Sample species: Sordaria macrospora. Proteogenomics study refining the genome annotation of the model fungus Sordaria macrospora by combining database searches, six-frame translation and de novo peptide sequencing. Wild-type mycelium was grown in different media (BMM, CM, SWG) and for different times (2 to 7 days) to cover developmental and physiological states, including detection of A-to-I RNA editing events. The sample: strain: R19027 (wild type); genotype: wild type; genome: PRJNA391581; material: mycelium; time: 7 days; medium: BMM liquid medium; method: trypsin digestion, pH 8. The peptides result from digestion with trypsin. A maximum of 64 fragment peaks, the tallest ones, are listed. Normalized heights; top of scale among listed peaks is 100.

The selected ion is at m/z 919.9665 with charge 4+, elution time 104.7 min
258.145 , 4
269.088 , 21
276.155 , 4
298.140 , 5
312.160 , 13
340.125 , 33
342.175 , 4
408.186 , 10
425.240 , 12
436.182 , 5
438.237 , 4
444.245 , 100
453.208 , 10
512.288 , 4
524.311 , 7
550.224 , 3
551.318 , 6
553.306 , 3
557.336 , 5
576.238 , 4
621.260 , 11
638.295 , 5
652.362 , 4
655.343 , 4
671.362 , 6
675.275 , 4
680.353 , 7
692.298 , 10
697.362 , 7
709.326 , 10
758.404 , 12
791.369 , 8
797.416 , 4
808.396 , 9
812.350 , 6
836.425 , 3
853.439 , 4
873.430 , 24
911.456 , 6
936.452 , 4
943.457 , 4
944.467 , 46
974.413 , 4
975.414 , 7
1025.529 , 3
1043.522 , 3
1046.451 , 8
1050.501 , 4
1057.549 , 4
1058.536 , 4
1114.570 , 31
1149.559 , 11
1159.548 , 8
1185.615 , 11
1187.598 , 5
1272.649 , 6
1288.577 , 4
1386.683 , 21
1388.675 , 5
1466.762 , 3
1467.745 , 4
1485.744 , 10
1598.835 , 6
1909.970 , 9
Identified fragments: 258.145 (y2-H2O) | 269.088 (b3) | 276.155 (y2) | 298.140 (internal PAE) | 340.125 (b4) | 342.175 (internal VQN) | 425.240 (internal PDVL) | 436.182 (b5-NH3) | 444.245 (y4) | 453.208 (b5) | 524.311 (internal PDVLV) | 550.224 (b6-NH3) | 557.336 (y5) | 621.260 (b7-NH3) | 638.295 (b7) | 671.362 (y6) | 692.298 (b8-NH3) | 709.326 (b8) | 758.404 (y7) | 791.369 (b9-NH3) | 808.396 (b9) | 873.430 (y8) | 936.452 (b10) | 944.467 (y9) | 1050.501 (b11) | 1057.549 (y10) | 1114.570 (y11) | 1149.559 (b12) | 1185.615 (y12) | 1272.649 (y13) | 1386.683 (y14) | 1467.745 (y15-H2O) | 1485.744 (y15) | 1598.835 (y16) | 1909.970 (y19)
Sequence: D[-18.0106]GNAINAAVQNVVDLYGAPDVLVNSAGIADSNIPAEK
ID confidence: 0.85
Monoisotopic mass: 3675.8380 Da
Mass error: -0.3 ppm
Intensity explained: 76%
Precursor neutral mass: 3675.837 Da
Order taken from the database: D1-N3, N6-A7, V13-A18, P19-V21, P34-A35, E36-K37